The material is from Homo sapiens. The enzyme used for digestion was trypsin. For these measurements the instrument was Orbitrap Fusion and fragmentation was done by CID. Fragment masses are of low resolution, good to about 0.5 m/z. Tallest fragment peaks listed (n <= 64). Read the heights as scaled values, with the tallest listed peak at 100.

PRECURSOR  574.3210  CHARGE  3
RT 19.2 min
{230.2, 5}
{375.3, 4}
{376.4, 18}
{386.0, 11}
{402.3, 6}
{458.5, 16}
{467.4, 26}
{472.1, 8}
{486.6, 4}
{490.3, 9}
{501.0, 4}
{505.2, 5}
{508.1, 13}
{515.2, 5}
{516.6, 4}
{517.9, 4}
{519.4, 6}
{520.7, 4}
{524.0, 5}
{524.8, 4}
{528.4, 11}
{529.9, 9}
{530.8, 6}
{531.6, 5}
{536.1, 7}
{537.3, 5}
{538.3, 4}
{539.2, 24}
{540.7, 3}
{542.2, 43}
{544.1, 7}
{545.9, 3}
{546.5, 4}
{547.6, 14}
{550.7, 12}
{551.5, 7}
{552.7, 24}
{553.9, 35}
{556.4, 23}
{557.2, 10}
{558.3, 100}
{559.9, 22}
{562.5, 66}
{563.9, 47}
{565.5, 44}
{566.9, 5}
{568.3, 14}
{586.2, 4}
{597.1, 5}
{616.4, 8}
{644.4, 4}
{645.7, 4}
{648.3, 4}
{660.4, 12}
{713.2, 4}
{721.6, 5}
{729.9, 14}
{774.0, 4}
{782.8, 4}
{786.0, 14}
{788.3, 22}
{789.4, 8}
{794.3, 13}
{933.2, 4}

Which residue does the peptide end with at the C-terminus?
K (lysine).

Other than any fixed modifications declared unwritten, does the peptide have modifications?
Yes, it bears a TMT 6/10/11-plex tag on the N-terminus and a TMT 6/10/11-plex tag on K12.

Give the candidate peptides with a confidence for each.
[+229.1629]-EVQTTPSTASNK[+229.1629], probability 99%

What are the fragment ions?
{"y1": 376.4, "b2": 458.5, "y7(2+)": 467.4, "y2": 490.3, "y8(2+)": 517.9, "b8-H2O(2+)": 528.4, "a3": 558.3, "b9-H2O(2+)": 563.9, "y9(2+) or b3-H2O": 568.3, "b10(2+)": 616.4, "y4": 648.3}

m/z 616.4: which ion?
The signal at m/z 616.4 corresponds to b10(2+), namely the first 10 residues (EVQTTPSTAS), charge 2+.

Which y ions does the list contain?
y1, y2, y4, y7 and y8.

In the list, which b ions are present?
b2 and b10.